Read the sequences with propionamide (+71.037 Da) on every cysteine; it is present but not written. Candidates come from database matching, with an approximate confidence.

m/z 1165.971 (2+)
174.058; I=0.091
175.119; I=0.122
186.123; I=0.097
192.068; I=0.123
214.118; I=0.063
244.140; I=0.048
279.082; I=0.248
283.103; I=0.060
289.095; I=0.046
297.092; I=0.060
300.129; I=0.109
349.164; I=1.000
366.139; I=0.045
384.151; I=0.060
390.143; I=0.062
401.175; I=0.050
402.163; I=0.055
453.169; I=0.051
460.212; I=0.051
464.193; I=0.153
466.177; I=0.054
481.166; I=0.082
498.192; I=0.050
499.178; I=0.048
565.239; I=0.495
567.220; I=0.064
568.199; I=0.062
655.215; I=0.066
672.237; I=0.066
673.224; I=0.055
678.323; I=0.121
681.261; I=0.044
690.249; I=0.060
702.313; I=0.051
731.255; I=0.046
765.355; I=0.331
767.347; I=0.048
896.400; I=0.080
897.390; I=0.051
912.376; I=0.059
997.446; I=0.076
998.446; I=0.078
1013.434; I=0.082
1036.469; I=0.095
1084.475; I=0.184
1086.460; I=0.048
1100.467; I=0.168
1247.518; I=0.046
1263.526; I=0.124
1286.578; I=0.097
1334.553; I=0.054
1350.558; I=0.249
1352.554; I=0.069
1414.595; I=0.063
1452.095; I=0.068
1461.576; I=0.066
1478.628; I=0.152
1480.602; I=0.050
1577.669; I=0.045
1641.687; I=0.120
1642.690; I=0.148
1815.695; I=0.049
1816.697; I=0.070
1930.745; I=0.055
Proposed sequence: NGQTN[Deamidated]CYQSYSTM[Oxidation]SITDCR
Reliability: very likely
Other contenders: N[Deamidated]GQTNCYQSYSTM[Oxidation]SITDCR - long shot
Same sequence; the site is what is uncertain.
Modifications: deamidation on N5 and oxidation on M13
Formula: C92H143N27O38S3
Monoisotopic mass: 2329.9249 Da
Backbone bonds with an ion: 15 of 18
Protein match: Ribonuclease pancreatic (RNASE1, P61823)
Position in protein: 93-111
Species: Bos taurus
Residues the ladder does not order: N1-Q3, N5-C6
Marked peaks under the best match: 349.16 is y2, 565.24 is y4, 765.36 is y6, 1350.56 is y11, 1100.47 is y9, 464.19 is y3, 1478.63 is y12, 1642.69 is y13 M+1, 1263.53 is y10, 175.12 is y1, 678.32 is y5, 1641.69 is y13, 300.13 is b3, 1036.47 is y9-CH4SO, 1013.43 is y8, 672.24 is b6-H2O, 1461.58 is y12-NH3, 283.10 is b3-NH3, 384.15 is b4-NH3, 690.25 is b6, 912.38 is y7, 1930.75 is y15, 402.16 is int. GQTN[Deamidated], 673.22 is b6-NH3, 466.18 is int. CYQ, 401.18 is b4, 498.19 is b5-H2O, 499.18 is b5-NH3

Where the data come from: The material is from Mus musculus. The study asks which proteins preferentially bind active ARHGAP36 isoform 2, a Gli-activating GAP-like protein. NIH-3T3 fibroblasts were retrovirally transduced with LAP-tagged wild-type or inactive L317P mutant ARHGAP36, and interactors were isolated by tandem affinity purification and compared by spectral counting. Experimental condition: strain: NIH-3T3; material: fibroblast cells; treatment: retroviral transduction of ARHGAP36-LAP; time: 24 hours after transduction; medium: DMEM with 10% calf serum; extract: LAP tandem affinity purification (anti-GFP and S-protein beads), on-bead digest. Cleavage enzyme: trypsin.